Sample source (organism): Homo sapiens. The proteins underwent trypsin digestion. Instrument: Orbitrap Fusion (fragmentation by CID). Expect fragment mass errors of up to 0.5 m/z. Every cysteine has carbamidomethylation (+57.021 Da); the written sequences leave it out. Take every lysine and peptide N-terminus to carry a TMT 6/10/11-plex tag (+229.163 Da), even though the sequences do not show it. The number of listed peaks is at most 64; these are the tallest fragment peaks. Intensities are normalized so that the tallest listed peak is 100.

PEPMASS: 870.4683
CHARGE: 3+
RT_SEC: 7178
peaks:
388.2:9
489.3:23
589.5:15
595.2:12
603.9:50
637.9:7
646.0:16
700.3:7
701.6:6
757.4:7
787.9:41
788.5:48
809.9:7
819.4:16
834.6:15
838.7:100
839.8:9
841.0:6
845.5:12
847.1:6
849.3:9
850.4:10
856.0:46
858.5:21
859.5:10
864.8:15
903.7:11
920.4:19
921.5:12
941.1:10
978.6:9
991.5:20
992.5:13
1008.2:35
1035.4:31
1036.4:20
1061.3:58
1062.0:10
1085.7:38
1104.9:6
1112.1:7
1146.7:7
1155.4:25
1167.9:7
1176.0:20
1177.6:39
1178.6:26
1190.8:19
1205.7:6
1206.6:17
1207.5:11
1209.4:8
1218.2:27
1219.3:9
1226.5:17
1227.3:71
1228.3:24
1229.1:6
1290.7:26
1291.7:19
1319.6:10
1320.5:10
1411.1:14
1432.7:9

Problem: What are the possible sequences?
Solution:
1) ASTPNGYDNGIIWATWKTR (0.99)

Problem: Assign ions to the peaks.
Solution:
* 1061.3 = y16++
* 603.9 = b10++
* 787.9 = y11++
* 1177.6 = y7
* 1035.4 = b8
* 1218.2 = b18++
* 1290.7 = y8
* 1178.6 = y7 isotope
* 1155.4 = y18++
* 489.3 = b3
* 1036.4 = b8 isotope
* 991.5 = y6
* 920.4 = y5
* 1291.7 = y8 isotope
* 1206.6 = b10
* 646.0 = y8++
* 819.4 = y4
* 589.5 = y7++
* 992.5 = y6 isotope
* 845.5 = b14++ or y12++
* 921.5 = y5 isotope
* 1207.5 = b10 isotope
* 1320.5 = b11 isotope
* 1319.6 = b11
* 1432.7 = b12
* 388.2 = b2
* 700.3 = b5
* 757.4 = b6
* 809.9 = b13++
* 1167.9 = b17++

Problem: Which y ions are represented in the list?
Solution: y4, y5, y6, y7, y8, y11, y16 and y18.